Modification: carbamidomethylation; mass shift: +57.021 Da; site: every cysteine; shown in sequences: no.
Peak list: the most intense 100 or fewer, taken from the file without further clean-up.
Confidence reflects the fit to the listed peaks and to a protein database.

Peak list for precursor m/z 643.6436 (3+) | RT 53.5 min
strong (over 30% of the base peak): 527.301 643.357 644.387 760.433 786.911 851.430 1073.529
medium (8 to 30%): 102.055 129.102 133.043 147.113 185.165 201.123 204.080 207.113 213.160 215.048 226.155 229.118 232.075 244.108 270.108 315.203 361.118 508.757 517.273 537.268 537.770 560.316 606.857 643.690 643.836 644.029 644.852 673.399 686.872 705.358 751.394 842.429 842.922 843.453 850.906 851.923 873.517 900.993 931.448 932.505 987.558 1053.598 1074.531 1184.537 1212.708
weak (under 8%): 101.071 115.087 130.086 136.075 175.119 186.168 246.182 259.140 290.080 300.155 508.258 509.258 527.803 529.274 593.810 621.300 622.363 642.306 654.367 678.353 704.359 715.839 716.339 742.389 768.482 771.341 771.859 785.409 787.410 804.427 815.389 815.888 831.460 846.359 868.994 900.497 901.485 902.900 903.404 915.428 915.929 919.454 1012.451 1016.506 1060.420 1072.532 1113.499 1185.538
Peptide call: VEAAQFVATHDGEVCPAK
Estimated probability: 90%
Mods: only the fixed ones
Formula: C83H129N23O28S
Monoisotopic mass: 1927.9098 Da
Intensity explained: 16%
Bond coverage: 9 of 17
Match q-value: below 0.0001
Marked peaks: 147.113 [y1], 315.203 [y3], 1012.451 [y9], 1113.499 [y10], 1184.537 [y11], 715.839 [y13 2+], 815.389 [y15 2+], 850.906 [y16 2+], 915.428 [y17 2+], 229.118 [b2], 300.155 [b3], 129.102 [y1-H2O], 130.086 [y1-NH3], 201.123 [a2], 101.071 [Imm-Q], 102.055 [Imm-E], 133.043 [Imm-C(cam)], 716.339 [y13 2+ isotope], 815.888 [y15 2+ isotope], 915.929 [y17 2+ isotope], 1185.538 [y11 isotope]

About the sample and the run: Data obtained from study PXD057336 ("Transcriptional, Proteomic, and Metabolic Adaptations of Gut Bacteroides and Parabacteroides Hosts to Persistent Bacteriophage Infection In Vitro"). The protein sample was treated with trypsin for digestion. Fragment spectra were generated by HCD and measured on Orbitrap Exploris 480.